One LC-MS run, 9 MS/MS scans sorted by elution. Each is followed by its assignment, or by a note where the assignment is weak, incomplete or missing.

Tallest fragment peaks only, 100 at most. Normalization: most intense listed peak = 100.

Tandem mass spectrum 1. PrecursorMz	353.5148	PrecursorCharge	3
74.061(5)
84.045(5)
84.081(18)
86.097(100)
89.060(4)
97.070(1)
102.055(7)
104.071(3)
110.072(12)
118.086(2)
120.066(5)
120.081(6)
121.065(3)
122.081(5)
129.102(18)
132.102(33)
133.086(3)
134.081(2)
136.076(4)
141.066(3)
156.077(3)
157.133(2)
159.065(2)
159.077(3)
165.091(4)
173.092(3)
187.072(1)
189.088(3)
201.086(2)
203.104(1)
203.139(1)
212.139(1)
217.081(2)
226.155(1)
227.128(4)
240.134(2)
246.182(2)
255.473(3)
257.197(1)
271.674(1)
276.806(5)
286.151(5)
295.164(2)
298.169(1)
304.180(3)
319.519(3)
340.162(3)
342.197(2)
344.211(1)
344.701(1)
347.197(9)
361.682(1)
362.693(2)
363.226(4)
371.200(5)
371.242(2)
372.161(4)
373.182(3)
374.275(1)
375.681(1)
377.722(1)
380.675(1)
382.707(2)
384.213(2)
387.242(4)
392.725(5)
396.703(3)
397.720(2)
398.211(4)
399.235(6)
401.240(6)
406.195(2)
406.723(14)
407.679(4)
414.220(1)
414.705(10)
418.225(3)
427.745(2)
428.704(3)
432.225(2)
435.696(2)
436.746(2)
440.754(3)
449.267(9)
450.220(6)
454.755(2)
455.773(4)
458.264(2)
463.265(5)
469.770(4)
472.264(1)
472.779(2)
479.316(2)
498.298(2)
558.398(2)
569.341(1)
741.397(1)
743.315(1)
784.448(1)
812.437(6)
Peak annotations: {"y1": 132.102, "y2": 203.139, "b2": 217.081, "b3^2+": 173.092, "b6": 743.315, "b6^2+": 372.161, "b7^2+": 428.704, "a2": 189.088, "immonium E-18": 84.045, "immonium K-17": 84.081, "immonium L/I": 86.097, "immonium E": 102.055, "immonium H": 110.072}
Best hit: SEKHNM(+15.99)IAL
Confidence in the match: 85%
Chemical formula: C44H75N13O15S
Neutral mass: 1057.523 Da
Residues whose order the peaks leave open: S1-E2, H4-M6
Probably co-isolated: RELVAIKKV (3+, m/z 352.57): y1 118.086, y2 246.182, b2 286.151, y3 374.275, b3 399.235, y5 558.398, b5 569.341

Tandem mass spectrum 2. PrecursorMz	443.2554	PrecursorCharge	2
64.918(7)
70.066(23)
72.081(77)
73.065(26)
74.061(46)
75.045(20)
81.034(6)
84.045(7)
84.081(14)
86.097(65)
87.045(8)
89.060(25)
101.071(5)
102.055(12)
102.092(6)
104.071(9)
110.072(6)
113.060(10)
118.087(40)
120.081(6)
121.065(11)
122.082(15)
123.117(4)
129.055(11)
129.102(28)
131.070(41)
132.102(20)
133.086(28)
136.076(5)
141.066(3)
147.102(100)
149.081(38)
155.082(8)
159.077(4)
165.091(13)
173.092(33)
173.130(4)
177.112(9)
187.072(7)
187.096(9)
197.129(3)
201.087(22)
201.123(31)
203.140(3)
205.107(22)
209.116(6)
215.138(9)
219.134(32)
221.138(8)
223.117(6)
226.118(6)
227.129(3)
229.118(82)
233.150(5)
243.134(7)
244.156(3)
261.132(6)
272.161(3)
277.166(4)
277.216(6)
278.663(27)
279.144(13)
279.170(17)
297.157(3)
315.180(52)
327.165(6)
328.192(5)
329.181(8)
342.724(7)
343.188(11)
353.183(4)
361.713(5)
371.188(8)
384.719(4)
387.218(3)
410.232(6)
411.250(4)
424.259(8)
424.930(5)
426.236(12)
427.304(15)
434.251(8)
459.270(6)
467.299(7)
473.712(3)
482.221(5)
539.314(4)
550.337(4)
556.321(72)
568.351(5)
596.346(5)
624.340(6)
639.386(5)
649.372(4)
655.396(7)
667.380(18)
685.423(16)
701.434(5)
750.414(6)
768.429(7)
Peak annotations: {"y1": 118.087, "y2": 219.134, "y7": 685.423, "b2": 201.087, "b3": 329.181, "b5": 539.314, "b6": 596.346, "b7": 667.380, "b8": 768.429, "b8^2+": 384.719, "y2-18": 201.123, "y3-18": 272.161, "y5-18": 426.236, "b4-18": 424.259, "b7-18": 649.372, "b8-18": 750.414, "a2": 173.092, "a6": 568.351, "a7": 639.386, "prec-18^2+": 434.251, "PGA internal": 226.118, "PGAT internal": 327.165, "immonium P": 70.066, "immonium V": 72.081, "immonium T": 74.061, "immonium E-18": 84.045, "immonium K-17": 84.081, "immonium L/I": 86.097, "immonium E": 102.055}
Best hit: AEKLPGATV
Confidence in the match: 90%
Chemical formula: C39H68N10O13
Neutral mass: 884.496 Da
Residues whose order the peaks leave open: A1-E2, L4-P5

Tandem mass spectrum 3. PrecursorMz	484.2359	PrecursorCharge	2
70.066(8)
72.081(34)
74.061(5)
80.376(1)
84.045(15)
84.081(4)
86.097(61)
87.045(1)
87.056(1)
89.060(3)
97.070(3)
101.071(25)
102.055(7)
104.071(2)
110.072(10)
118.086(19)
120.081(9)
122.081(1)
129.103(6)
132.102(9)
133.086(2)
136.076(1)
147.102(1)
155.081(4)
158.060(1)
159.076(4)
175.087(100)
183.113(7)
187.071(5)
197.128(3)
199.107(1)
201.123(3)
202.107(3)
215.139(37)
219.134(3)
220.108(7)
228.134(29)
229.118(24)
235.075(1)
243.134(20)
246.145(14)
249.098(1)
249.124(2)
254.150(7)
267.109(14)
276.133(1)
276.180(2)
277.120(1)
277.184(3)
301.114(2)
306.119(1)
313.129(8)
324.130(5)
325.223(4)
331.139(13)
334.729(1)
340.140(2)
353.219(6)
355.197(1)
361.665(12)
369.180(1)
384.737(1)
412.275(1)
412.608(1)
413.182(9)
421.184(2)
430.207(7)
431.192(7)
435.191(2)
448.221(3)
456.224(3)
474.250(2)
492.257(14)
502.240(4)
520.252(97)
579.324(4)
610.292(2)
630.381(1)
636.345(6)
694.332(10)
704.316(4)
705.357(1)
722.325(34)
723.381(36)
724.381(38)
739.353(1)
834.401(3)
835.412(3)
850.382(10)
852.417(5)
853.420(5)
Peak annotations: no assignments
Best hit: no confident match
Neutral mass: 966.457 Da

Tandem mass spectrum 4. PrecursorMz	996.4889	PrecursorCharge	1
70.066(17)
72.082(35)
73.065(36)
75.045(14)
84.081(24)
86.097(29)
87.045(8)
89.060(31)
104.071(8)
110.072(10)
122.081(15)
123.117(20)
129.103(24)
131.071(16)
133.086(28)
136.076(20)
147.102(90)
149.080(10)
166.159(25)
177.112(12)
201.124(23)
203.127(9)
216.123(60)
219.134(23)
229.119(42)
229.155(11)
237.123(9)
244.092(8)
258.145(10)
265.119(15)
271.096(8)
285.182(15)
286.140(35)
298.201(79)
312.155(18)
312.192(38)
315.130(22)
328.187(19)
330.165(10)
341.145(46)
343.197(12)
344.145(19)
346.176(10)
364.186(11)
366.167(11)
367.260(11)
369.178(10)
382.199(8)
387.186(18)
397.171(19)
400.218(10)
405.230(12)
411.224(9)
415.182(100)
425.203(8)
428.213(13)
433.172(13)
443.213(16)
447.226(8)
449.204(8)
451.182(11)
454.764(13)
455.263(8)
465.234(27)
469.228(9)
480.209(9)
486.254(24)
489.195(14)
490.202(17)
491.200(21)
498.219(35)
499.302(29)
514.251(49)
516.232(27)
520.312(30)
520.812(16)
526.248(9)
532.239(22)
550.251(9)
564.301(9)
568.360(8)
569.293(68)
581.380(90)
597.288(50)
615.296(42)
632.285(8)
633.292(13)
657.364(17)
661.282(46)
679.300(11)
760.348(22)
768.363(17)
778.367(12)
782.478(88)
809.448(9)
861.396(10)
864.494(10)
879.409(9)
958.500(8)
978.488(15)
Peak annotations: {"y2": 219.134, "y3": 382.199, "b3": 286.140, "b4": 415.182, "b5": 514.251, "b6": 615.296, "b7": 778.367, "b8": 879.409, "y2-18": 201.124, "y3-18": 364.186, "y4-18": 465.234, "y5-18": 564.301, "b4-18": 397.171, "b6-18": 597.288, "b7-18": 760.348, "b8-18": 861.396, "a3": 258.145, "a4": 387.186, "a5": 486.254, "EVT-18 internal": 312.155, "VEV internal": 328.187, "EVT internal": 330.165, "DVE internal": 344.145, "TYT internal": 366.167, "DVEV internal": 443.213, "immonium V": 72.082, "immonium Y": 136.076}
Best hit: ADVEVTYTV
Confidence in the match: 95%
Chemical formula: C44H69N9O17
Neutral mass: 995.482 Da
Residues whose order the peaks leave open: A1-V3

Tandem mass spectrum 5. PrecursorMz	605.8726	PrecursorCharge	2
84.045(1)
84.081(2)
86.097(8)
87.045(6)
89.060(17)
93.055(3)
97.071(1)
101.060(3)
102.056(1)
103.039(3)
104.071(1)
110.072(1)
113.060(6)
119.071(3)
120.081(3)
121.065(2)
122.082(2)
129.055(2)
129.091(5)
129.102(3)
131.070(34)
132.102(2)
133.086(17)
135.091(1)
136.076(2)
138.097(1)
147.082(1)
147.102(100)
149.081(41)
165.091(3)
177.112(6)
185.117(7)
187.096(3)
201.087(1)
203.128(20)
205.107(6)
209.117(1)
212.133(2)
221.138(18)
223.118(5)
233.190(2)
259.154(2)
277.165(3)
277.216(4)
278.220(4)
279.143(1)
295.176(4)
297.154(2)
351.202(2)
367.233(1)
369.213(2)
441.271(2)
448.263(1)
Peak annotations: no assignments
Best hit: unidentified
Neutral mass: 1209.731 Da

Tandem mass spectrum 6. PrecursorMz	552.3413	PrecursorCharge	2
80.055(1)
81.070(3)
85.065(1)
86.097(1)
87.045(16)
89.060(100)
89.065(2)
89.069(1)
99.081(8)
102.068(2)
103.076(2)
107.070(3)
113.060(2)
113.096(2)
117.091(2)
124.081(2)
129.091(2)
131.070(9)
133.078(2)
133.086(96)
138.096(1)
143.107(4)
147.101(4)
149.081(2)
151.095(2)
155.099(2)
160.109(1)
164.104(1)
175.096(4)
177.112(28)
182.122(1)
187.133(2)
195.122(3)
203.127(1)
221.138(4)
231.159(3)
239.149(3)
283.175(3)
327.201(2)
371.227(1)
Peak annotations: no assignments
Best hit: unknown
Neutral mass: 1102.668 Da

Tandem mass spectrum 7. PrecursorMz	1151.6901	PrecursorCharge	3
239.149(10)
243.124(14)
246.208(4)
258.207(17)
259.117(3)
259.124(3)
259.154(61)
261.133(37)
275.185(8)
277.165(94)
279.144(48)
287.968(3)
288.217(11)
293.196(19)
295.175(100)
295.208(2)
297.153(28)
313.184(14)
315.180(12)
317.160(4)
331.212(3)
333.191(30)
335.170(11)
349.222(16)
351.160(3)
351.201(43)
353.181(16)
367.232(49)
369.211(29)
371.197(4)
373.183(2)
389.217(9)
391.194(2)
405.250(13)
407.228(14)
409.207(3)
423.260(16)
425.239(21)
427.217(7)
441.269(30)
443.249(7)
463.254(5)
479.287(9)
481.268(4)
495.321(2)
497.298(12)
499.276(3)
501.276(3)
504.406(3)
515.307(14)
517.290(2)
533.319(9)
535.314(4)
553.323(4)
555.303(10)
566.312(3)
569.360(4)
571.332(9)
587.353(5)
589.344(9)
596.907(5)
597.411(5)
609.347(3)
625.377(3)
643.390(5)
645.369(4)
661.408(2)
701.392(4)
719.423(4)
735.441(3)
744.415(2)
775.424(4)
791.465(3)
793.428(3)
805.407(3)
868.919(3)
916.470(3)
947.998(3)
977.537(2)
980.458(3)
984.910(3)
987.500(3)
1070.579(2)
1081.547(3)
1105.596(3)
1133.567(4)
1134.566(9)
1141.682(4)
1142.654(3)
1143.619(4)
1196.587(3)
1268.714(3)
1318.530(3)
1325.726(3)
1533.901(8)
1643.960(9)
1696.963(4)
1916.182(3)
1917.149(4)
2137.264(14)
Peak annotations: no assignments
Best hit: not identified
Neutral mass: 3452.048 Da

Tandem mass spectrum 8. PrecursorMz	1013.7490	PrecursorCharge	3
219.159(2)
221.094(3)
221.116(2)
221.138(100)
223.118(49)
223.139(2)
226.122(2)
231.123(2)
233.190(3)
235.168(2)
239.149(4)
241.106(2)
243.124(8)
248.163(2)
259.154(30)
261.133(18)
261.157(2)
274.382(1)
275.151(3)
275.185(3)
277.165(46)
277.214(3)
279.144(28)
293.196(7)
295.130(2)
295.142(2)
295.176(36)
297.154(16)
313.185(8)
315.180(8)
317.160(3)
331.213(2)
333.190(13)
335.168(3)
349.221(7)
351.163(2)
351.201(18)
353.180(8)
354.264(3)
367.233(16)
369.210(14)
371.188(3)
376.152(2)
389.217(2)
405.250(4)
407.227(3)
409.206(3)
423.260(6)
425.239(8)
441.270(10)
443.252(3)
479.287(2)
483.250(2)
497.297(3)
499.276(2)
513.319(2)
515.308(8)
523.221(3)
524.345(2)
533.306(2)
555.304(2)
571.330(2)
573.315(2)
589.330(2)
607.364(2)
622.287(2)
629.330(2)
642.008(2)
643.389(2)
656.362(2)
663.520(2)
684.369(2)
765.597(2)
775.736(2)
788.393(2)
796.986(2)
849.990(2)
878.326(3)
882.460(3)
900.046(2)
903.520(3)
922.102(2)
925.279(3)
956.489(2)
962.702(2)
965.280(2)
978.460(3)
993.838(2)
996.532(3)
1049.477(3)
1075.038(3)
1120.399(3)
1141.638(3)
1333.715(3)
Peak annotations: no assignments
Best hit: no reliable match
Neutral mass: 3038.225 Da

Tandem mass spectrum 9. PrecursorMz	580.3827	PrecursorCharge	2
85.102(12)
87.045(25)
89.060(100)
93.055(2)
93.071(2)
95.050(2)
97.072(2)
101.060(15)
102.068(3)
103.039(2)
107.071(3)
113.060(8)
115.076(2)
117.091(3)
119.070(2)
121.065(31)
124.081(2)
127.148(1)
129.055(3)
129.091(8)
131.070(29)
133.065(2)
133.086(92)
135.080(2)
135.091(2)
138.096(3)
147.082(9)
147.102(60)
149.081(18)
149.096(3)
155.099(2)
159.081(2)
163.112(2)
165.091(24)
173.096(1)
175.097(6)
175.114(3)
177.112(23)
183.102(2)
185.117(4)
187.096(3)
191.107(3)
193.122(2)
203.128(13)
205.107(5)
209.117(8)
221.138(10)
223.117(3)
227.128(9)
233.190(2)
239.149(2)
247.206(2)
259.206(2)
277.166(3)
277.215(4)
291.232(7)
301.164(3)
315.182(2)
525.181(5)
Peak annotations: no assignments
Best hit: none found
Neutral mass: 1158.751 Da

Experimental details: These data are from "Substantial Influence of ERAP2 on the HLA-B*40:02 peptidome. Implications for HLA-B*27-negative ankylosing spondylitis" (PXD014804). Taxon: Homo sapiens. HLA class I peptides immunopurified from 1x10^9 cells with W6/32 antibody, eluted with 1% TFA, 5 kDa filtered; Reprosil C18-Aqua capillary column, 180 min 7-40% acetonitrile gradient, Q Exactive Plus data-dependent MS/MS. Sample conditions: strain: HMy2.C1R transfected with HLA-B*40:02; material: B lymphoblastoid cells; extract: HLA class I-bound peptides (W6/32 immunoaffinity, acid elution). Peptides analyzed as is, no protease digest. The spectra were recorded with HCD fragmentation.